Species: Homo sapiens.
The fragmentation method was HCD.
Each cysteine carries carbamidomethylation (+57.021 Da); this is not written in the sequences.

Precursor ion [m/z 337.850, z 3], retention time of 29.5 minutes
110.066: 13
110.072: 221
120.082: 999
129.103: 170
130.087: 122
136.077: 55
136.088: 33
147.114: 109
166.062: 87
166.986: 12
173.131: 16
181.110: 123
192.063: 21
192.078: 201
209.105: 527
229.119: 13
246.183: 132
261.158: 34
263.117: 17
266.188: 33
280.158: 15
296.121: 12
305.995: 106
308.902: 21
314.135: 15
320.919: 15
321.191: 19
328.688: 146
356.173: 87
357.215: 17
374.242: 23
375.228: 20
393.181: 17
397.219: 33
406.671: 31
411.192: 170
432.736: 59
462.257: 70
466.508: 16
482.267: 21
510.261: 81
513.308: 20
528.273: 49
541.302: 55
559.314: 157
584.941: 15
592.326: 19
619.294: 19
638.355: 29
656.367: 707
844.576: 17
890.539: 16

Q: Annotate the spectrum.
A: y1 +K 147.114; y2 +V 246.183; y3 +E 375.228; y4 +S 462.257; y5 +P 559.314; y5 2+ 280.158; y6 +P 656.367; y6 2+ 328.688; y7 2+ +H 397.219; y8 2+ +A 432.736; b3 +FAH 356.173; y1-H2O 129.103; y1-NH3 130.087; y3-H2O 357.215; y5-H2O 541.302; y6-H2O 638.355; int AH-CO 181.110; int AH 209.105; int EV 229.119; int PSE 314.135; int PPSE 411.192; int PPSEV 510.261; imm(H) 110.072; imm(F) 120.082

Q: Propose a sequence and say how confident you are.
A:
1. FAHPPSEVK	0.99

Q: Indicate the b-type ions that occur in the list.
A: b3.